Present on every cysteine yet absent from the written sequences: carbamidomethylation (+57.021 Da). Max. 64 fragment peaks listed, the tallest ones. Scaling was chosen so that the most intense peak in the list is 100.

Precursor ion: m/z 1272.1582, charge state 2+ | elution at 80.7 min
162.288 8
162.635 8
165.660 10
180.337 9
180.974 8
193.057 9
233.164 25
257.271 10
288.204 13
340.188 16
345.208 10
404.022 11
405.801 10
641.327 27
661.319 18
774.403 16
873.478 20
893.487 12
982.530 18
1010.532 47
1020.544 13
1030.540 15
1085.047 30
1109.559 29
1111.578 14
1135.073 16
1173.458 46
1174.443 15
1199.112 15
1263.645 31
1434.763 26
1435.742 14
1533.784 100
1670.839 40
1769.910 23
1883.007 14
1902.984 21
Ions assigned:
  340.188 internal PEL
  641.327 y5+
  661.319 b6+
  774.403 b7+
  873.478 b8+
  982.530 a9+
  1010.532 b9+
  1020.544 b19++
  1085.047 b20++
  1109.559 y10+
  1111.578 y20++
  1199.112 b22++
  1263.645 p-NH3++
  1434.763 b13+
  1533.784 y14+
  1670.839 y15+
  1769.910 y16+
  1883.007 y17+
  1902.984 b18+
Suggested sequence: AYSPELIVHPVLDSPNAVHEVEK (fairly confident, 90%)
Elemental formula: C115H179N29O36 | Mass error: -1.9 ppm | Matched intensity: 68% | Bond coverage: 10 of 22 | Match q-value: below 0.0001 | Protein match: ATP-dependent (S)-NAD(P)H-hydrate dehydratase (NAXD, Q8IW45) | Organism: Homo sapiens

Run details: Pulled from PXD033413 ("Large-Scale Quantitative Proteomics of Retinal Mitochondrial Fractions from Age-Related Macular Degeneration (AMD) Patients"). Taxonomy: Homo sapiens. Sample conditions: material: retinal pigment epithelium, organelle-enriched fraction; clinical group: early AMD (Minnesota Grading System stage 2). The digesting enzyme was trypsin. What were the spectra measured on? Orbitrap Fusion Lumos.